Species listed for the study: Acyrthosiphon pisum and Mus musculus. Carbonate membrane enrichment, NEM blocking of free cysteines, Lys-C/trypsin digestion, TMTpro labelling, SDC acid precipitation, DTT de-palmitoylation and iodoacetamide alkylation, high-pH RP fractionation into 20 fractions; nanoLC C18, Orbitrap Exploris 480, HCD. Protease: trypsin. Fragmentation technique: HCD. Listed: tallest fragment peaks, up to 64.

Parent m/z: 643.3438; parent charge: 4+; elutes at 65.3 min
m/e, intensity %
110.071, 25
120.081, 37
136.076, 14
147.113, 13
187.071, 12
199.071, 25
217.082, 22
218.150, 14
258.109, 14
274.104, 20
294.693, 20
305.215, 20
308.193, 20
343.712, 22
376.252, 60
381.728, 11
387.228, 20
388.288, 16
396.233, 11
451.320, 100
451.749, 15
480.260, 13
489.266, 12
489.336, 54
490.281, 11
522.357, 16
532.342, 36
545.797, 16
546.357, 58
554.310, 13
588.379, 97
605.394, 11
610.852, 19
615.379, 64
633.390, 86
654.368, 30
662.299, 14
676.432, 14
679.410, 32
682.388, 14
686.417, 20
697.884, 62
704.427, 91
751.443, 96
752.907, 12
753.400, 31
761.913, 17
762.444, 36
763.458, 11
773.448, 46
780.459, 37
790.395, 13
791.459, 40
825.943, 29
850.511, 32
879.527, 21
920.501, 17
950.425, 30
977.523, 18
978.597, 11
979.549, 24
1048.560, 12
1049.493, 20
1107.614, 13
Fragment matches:
451.320  y1 +K(tmtpro)
588.379  y2 +H
294.693  y2^2+
751.443  y3 +Y
850.511  y4 +V
979.549  y5 +E
490.281  y5^2+
1107.614  y6 +Q
554.310  y6^2+
610.852  y7^2+ +L
654.368  y8^2+ +S
697.884  y9^2+ +S
761.913  y10^2+ +Q
825.943  y12^2+ +GA
376.252  b1 +(tmtpro)-A
489.336  b2 +I
546.357  b3 +G
633.390  b4 +S
704.427  b5 +A
791.459  b6 +S
920.501  b7 +E
977.523  b8 +G
1048.560  b9 +A
545.797  y6-NH3^2+
752.907  y10-H2O^2+
753.400  y10-NH3^2+
615.379  b4-H2O
686.417  b5-H2O
773.448  b6-H2O
605.394  a4
676.432  a5
763.458  a6
187.071  internal-EG
199.071  internal-SE-H2O
217.082  internal-SE
258.109  internal-QE
274.104  internal-SEG
110.071  Imm-H
136.076  Imm-Y
305.215  intact tag
Top candidate: (tmtpro)-AIGSASEGAQSSLQEVYHK(tmtpro), 0.90
Modified residues: a TMTpro tag on the N-terminus and a TMTpro tag on K19; Formula: C99[13C]14H182N26[15N]4O37; Monoisotopic mass: 2569.3633 Da; Error: -6.7 ppm; Explained intensity: 74%; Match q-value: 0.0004; Protein's organism: Mus musculus; Residues whose order the peaks leave open: none